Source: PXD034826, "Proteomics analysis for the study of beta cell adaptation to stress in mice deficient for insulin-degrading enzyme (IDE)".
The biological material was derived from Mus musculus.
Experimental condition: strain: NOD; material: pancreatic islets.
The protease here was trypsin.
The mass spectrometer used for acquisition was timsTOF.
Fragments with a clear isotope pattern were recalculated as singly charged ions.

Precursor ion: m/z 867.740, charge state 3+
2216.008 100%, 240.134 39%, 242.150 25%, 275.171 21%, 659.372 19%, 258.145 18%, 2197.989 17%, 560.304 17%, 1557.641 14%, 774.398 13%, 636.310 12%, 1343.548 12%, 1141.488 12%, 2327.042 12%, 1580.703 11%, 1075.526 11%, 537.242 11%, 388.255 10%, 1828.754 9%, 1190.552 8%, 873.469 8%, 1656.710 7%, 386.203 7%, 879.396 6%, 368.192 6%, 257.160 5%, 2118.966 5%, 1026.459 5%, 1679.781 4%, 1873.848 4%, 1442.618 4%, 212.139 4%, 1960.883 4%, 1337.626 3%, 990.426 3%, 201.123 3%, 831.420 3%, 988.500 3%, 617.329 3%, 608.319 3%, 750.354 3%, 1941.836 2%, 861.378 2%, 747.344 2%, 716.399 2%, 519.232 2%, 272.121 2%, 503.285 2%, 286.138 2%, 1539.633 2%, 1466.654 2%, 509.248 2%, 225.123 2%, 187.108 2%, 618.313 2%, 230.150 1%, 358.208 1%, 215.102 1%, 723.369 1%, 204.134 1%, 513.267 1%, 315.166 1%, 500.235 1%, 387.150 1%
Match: GSLQPGTSH(+57.02)VNEFDSDVDVGDLQK, probability 90%
Calculated mass: 2600.1991 Da | Bond coverage: 19 of 23 | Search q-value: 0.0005 | Protein's organism: Mus musculus
Ion assignments:
275.171: y(2) +QK
388.255: y(3) +L
503.285: y(4) +D
560.304: y(5) +G
659.372: y(6) +V
774.398: y(7) +D
873.469: y(8) +V
988.500: y(9) +D
1075.526: y(10) +S
1190.552: y(11) +D
1337.626: y(12) +F
1466.654: y(13) +E
1580.703: y(14) +N
1679.781: y(15) +V
1873.848: y(16) +H(+57.02)
1960.883: y(17) +S
2118.966: y(19) +GT
2216.008: y(20) +P
258.145: b(3) +GSL
386.203: b(4) +Q
2327.042: b(22)
257.160: y(2)-H2O
2197.989: y(20)-H2O
240.134: b(3)-H2O
368.192: b(4)-H2O
230.150: a(3)
358.208: a(4)
187.108: int. DV-CO
201.123: int. SL
215.102: int. DV
242.150: int. LQ
286.138: int. GDL
387.150: int. DVGD
537.242: int. H(+57.02)VNE
636.310: int. PGTSH(+57.02)V